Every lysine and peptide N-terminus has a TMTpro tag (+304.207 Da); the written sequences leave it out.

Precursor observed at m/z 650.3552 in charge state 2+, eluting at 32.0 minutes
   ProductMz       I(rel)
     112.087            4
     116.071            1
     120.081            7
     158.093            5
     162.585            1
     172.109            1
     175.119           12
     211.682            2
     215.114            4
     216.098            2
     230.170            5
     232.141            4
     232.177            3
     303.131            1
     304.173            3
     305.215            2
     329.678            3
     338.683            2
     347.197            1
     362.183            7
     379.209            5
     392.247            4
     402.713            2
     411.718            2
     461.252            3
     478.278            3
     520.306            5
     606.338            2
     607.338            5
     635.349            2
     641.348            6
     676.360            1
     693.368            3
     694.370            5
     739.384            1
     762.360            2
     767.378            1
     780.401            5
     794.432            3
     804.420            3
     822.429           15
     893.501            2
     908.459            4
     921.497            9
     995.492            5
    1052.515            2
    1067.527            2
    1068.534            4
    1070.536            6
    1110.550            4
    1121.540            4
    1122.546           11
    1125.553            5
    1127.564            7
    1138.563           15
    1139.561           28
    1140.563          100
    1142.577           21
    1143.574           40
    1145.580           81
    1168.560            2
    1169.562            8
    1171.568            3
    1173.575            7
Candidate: SQSSQVFGR
Match probability: 99%
Alternatives: none in contention
Elemental formula: C49[13C]7H91N15[15N]2O18 | Cleavages seen: 8 of 8 | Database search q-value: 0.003 | Precursor neutral mass: 1298.696 Da | Residues whose order the peaks leave open: none
Matched peaks: 112.087 imm. R-17; 120.081 imm. F; 158.093 y1-17; 175.119 y1; 215.114 y2-17; 232.141 y2; 303.131 int(QSS); 305.215 cleaved tag; 362.183 y3-17; 379.209 y3; 392.247 b1; 461.252 y4-17; 478.278 y4; 520.306 b2; 606.338 y5; 607.338 b3; 641.348 parent-18^2+; 676.360 b4-18; 693.368 y6; 694.370 b4; 780.401 y7; 794.432 a5; 804.420 b5-18; 822.429 b5; 893.501 a6; 908.459 y8; 921.497 b6

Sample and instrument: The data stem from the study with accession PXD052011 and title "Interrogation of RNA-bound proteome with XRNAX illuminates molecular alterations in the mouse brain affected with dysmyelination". Sample organism: Mus musculus. Recorded for this sample: material: whole brain. The sample was digested using trypsin. Recorded with HCD fragmentation (instrument: Q Exactive HF-X).